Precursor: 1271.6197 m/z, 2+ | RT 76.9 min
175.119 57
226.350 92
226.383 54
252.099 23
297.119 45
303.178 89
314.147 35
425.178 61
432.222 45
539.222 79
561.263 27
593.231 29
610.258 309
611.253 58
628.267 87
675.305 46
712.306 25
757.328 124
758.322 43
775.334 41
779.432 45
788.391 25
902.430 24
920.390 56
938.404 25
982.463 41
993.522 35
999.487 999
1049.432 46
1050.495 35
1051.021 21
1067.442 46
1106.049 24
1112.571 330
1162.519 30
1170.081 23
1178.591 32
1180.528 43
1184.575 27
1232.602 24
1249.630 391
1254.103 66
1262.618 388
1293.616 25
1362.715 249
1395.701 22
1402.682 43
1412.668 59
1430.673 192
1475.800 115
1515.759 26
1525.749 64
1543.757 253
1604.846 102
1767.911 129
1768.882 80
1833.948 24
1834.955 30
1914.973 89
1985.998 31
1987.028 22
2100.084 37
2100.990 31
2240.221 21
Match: E[Carbamidomethyl]QQNAFYEILHLPNLNEEQR
Match confidence: probable
Modified residues: carbamidomethylation on E1 | Monoisotopic mass: 2541.2248 Da | Mass error: +0.0 ppm | Matched intensity: 86% | Backbone bonds with an ion: 17 of 19 | Source protein: Immunoglobulin G-binding protein A (spa, P38507) | Species: Staphylococcus aureus | Observed mass: 2541.225 Da | Residues whose order the peaks leave open: Q2-N4
Peak assignments: 175.119 = y1 | 297.119 = b2-H2O | 303.178 = y2 | 314.147 = QNA internal | 425.178 = b3-H2O | 432.222 = y3 | 539.222 = b4-H2O | 561.263 = y4 | 610.258 = b5-H2O | 628.267 = b5 | 675.305 = y5 | 757.328 = b6-H2O | 775.334 = b6 | 788.391 = y6 | 902.430 = y7 | 920.390 = b7-H2O | 938.404 = b7 | 982.463 = y8-NH3 | 999.487 = y8 | 1049.432 = b8-H2O | 1067.442 = b8 | 1106.049 = y18-NH3²⁺ | 1112.571 = y9 | 1162.519 = b9-H2O | 1170.081 = y19-NH3²⁺ | 1178.591 = y19²⁺ | 1180.528 = b9 | 1184.575 = b19²⁺ | 1232.602 = y10-NH3 | 1249.630 = y10 | 1262.618 = p-H2O²⁺ | 1293.616 = b10 | 1362.715 = y11 | 1402.682 = a11 | 1412.668 = b11-H2O | 1430.673 = b11 | 1475.800 = y12 | 1515.759 = a12 | 1525.749 = b12-H2O | 1543.757 = b12 | 1604.846 = y13 | 1767.911 = y14 | 1914.973 = y15 | 1985.998 = y16

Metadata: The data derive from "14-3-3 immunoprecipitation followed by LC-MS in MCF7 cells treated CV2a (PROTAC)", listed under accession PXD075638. Biological source: Homo sapiens. The study tests whether a molecular glue-based PROTAC (CV2a), linking a 14-3-3/ERα stabilizer to a VHL ligand, stabilizes the 14-3-3/ERα complex in cells. MCF7 cells were treated with vehicle (DMSO) or 10 µM CV2a for 6 or 24 h, and endogenous 14-3-3 was immunoprecipitated and its interactors were profiled by label-free LC-MS/MS. The digest was prepared with trypsin. Setup: Orbitrap Exploris 480, HCD.